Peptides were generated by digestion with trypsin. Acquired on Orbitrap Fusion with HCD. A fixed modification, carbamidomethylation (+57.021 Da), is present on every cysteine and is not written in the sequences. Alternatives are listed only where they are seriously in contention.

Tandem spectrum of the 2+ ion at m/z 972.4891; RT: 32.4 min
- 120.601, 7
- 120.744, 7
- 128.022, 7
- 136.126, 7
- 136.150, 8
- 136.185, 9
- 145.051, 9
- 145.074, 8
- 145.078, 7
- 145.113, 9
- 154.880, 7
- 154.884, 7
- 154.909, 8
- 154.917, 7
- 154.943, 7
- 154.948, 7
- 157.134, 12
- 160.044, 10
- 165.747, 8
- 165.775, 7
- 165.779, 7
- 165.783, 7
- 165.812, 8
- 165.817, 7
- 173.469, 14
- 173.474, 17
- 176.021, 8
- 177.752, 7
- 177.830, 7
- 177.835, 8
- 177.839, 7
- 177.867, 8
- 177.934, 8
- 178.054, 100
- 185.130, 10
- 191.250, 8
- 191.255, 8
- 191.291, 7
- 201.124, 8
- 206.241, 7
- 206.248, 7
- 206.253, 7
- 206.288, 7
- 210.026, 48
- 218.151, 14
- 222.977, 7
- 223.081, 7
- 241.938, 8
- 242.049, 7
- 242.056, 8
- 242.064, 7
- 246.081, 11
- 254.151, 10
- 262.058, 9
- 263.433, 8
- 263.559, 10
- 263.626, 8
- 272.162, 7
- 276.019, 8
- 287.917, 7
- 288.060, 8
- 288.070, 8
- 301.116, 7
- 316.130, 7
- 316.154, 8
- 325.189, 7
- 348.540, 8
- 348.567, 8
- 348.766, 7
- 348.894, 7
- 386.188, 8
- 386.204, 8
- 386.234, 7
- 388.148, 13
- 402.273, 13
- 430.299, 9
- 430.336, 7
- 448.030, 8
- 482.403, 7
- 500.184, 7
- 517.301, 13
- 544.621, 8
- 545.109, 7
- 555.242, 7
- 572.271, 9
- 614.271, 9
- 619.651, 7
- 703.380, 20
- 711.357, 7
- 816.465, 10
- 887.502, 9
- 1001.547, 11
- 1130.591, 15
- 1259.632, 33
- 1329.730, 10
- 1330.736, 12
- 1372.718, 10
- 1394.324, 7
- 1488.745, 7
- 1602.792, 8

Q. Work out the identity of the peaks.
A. 218.151 y2, 402.273 y4, 517.301 y5, 703.380 y6, 816.465 y7, 887.502 y8, 1001.547 y9, 1130.591 y10, 1259.632 y11, 1372.718 y12, 185.130 b2, 272.162 b3, 572.271 b6, 201.124 y2-NH3, 254.151 b3-H2O, 325.189 b4-H2O, 555.242 b6-NH3, 157.134 a2, 301.116 int(AND), 386.204 int(LSAN), 388.148 int(SAND)

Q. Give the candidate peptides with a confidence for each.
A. ALSANDIEENALWDAIAK
Assignment confidence: 0.99
Also possible: none

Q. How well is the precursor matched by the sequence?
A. theoretical_mz=972.4891; error=0.0 ppm.

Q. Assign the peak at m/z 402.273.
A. Peak m/z 402.273 -> y4: the last 4 residues (AIAK), charge 1+.

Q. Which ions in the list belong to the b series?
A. b2, b3 and b6.